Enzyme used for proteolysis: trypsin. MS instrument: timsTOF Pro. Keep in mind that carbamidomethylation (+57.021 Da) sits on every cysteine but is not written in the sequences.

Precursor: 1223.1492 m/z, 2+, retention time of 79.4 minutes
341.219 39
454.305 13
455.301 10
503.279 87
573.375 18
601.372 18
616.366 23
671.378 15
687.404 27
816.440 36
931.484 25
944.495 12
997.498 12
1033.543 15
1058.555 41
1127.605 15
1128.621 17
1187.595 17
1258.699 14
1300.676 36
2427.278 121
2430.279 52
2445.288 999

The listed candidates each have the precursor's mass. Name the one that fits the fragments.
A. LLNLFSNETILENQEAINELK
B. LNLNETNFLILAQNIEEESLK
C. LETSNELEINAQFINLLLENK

(A)

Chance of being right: 99%
Annotated peaks: {"341.219": "b3", "454.305": "b4", "503.279": "y4", "573.375": "a5", "601.372": "b5", "616.366": "y5", "671.378": "b6-NH3", "687.404": "y6", "816.440": "y7", "931.484": "b8", "944.495": "y8", "1058.555": "y9", "1127.605": "b10-H2O", "1187.595": "y10", "1258.699": "b11", "1300.676": "y11", "2445.288": "parent"}